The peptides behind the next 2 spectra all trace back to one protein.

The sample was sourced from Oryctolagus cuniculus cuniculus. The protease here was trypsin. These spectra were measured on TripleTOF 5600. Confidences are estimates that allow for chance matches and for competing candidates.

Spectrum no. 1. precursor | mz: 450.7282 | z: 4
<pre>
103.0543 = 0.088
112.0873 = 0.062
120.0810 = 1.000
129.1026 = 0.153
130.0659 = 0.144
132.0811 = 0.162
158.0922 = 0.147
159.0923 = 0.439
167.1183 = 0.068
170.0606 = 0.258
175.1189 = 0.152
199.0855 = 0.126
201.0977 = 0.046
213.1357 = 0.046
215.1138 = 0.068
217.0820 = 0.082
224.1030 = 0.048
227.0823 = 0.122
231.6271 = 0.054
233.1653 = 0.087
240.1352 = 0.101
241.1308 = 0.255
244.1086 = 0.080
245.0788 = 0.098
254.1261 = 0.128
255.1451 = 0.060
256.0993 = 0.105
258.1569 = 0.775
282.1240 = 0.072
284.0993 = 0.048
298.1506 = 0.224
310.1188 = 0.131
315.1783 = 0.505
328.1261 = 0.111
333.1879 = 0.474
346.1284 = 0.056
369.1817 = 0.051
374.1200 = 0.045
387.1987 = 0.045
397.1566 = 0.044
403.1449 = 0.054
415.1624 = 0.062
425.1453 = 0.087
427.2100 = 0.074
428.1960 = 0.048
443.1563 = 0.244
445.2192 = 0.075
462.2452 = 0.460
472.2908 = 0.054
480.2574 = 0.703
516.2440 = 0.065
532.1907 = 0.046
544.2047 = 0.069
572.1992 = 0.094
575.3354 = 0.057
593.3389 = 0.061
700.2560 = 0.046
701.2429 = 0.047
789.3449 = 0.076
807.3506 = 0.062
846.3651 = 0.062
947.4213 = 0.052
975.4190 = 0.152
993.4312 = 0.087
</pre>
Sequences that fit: {"WGTDEEKFITIFGTR": "99%"}
Identified fragments: 112.0873: immonium R-NH3; 120.0810: immonium F; 158.0922: y1-NH3; 159.0923: immonium W; 175.1189: y1; 217.0820: internal TD; 231.6271: y4-H2O(2+); 244.1086: b2; 245.0788: internal DE; 258.1569: y2-H2O; 315.1783: y3-H2O; 333.1879: y3; 374.1200: internal DEE; 403.1449: internal GTDE; 462.2452: y4-H2O; 480.2574: y4; 575.3354: y5-H2O; 593.3389: y5; 700.2560: b6-H2O; 846.3651: b7; 975.4190: b8-H2O; 993.4312: b8

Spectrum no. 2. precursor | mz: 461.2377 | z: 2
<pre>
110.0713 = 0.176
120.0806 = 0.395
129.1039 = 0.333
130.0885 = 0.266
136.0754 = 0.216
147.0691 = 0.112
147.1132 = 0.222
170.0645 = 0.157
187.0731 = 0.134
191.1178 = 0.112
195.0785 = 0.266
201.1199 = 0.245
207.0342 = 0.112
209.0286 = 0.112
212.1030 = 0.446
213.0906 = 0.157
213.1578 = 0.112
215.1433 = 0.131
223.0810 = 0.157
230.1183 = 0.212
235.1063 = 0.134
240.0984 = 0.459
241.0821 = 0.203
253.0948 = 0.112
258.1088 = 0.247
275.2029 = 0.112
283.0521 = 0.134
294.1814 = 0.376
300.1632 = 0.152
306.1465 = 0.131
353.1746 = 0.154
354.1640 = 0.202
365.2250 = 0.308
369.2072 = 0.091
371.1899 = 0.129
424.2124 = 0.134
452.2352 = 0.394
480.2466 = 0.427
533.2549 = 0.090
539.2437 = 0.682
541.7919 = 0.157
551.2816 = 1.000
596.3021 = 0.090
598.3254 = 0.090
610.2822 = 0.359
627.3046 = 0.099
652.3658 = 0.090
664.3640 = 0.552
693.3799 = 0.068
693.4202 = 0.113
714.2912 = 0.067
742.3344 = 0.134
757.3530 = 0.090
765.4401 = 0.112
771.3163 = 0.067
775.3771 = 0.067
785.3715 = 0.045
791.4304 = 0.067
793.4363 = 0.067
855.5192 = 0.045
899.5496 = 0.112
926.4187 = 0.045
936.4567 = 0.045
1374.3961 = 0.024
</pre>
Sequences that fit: {"QEIADAFK": "99%"}
Identified fragments: 120.0806: immonium F; 129.1039: y1-H2O; 130.0885: y1-NH3; 147.1132: y1; 187.0731: internal AD; 240.0984: b2-H2O; 241.0821: b2-NH3; 258.1088: b2; 294.1814: y2; 354.1640: b3-NH3; 365.2250: y3; 371.1899: b3; 424.2124: b4-H2O; 452.2352: precursor-H2O(2+); 480.2466: y4; 539.2437: b5-H2O; 551.2816: y5; 610.2822: b6-H2O; 664.3640: y6; 757.3530: b7-H2O; 775.3771: b7

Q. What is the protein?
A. Annexin (ANXA5, G1TED6).

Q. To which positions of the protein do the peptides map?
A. QEIADAFK (51-58), WGTDEEKFITIFGTR (187-201).

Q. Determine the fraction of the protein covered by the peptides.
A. In residues: 23 of 321, or 7%.